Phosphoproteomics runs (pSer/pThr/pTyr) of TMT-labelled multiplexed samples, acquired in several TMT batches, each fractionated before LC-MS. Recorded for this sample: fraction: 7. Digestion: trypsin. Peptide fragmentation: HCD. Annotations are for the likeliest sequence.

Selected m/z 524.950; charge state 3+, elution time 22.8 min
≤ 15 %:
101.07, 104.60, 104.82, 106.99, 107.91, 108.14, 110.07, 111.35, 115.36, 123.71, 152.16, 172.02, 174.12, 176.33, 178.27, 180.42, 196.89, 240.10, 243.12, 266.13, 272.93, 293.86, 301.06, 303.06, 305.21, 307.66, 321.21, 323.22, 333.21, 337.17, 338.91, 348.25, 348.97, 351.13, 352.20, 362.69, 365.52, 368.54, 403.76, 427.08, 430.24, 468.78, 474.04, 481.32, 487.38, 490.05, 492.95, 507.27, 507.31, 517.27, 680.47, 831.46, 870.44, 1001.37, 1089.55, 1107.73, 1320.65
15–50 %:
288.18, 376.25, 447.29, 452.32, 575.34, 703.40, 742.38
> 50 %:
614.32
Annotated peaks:
101.07 immonium Q
305.21 tag ion
307.66 y6^2+
348.25 a1
362.69 y7-H2O^2+
376.25 b1
430.24 y4
447.29 b2
517.27 y5
575.34 b3
614.32 y6
703.40 b4
742.38 y7
831.46 b5
870.44 y8
Top candidate: [+304.2071]-AAQQQQPSASPR (0.99)
Formula: C59[13C]7H110N20[15N]2O22
Matched intensity: 48%
Cleavages seen: 8 of 11
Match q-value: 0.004
Residues the ladder does not order: A9-R12